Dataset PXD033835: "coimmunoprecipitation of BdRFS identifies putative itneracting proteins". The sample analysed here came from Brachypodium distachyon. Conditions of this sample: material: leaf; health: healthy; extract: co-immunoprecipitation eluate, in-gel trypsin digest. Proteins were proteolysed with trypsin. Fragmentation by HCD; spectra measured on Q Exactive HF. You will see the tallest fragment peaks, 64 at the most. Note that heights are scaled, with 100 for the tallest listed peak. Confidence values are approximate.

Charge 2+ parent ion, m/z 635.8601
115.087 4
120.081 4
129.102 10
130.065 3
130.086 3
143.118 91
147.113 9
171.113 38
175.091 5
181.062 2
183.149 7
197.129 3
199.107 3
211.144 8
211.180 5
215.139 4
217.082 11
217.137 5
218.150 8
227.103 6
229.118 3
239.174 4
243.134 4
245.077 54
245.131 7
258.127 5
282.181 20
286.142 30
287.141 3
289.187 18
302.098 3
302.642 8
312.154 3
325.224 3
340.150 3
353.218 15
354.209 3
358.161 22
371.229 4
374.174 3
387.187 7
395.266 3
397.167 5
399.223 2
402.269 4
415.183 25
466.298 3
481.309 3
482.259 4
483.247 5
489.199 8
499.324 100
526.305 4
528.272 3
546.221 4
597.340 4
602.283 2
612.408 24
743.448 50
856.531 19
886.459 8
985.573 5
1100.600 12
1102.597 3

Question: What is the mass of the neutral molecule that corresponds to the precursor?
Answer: 1269.706 Da, which is the difference m/z − 1.00728 multiplied by 2.

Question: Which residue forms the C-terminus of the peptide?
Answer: K = lysine.

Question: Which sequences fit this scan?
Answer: GIDEIMIPLAAK
P(correct): 99%

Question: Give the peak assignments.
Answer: 129.102 [y1-H2O] | 130.086 [y1-NH3] | 143.118 [a2] | 147.113 [y1] | 171.113 [b2] | 183.149 [int IP-CO] | 211.144 [int IP] | 215.139 [int EI-CO] | 217.082 [int DE-CO] | 217.137 [int IM-CO] | 218.150 [y2] | 229.118 [int ID] | 243.134 [int EI] | 245.077 [int DE] | 245.131 [int IM] | 282.181 [int PLA] | 286.142 [b3] | 289.187 [y3] | 340.150 [int IDE-H2O] | 353.218 [int PLAA] | 358.161 [int IDE] | 374.174 [int EIM] | 387.187 [a4] | 395.266 [int IPLA] | 402.269 [y4] | 415.183 [b4] | 489.199 [int DEIM] | 499.324 [y5] | 528.272 [b5] | 612.408 [y6] | 743.448 [y7] | 856.531 [y8] | 985.573 [y9] | 1100.600 [y10]

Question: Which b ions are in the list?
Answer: b2, b3, b4 and b5.

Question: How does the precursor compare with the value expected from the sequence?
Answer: Error +4.2 ppm vs. calculated m/z 635.8574.

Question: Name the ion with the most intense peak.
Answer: m/z 499.324 is assigned as y5, that is, the last 5 residues (PLAAK), charge 1+.

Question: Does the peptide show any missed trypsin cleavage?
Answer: None were missed.